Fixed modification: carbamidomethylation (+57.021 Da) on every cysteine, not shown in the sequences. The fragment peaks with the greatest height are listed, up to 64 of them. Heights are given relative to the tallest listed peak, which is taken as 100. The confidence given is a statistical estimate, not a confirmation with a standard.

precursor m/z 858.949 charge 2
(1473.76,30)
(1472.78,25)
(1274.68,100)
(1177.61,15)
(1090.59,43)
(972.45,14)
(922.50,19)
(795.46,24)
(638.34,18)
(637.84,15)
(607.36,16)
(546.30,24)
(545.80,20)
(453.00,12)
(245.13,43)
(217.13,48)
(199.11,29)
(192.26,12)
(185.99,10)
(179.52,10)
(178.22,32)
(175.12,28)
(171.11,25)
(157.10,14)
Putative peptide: PFPTPSPASLDVYVAR
Assignment confidence: 90%
Alternatives: -
Formula: C80H121N19O23
Monoisotopic mass: 1715.8883 Da
Bonds covered: 7 of 15
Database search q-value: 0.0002
Protein: Protein Shroom2 (SHROOM2, Q13796)
Position in protein: 1093-1108
Species: Homo sapiens
Precursor neutral mass: 1715.883 Da
Residues whose order the peaks leave open: P1-F2, P3-T4, P7-A8, S9-D11, V12-A15
Interpreted peaks:
ion	m/z
int. VA	171.11
y(1)	175.12
int. PT	199.11
a(2)	217.13
b(2)	245.13
y(10) 2+	545.80
y(10) 2+ M+1	546.30
y(5)	607.36
y(12) 2+	637.84
y(8)	922.50
y(10)	1090.59
y(11)	1177.61
y(12)	1274.68
y(14)	1472.78

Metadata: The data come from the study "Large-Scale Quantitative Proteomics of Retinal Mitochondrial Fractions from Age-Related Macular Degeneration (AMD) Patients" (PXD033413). Taxon: Homo sapiens. Recorded for this sample: material: retinal pigment epithelium, organelle-enriched fraction; clinical group: early AMD (Minnesota Grading System stage 2). Proteins were proteolysed with trypsin. Instrument = Orbitrap Fusion Lumos.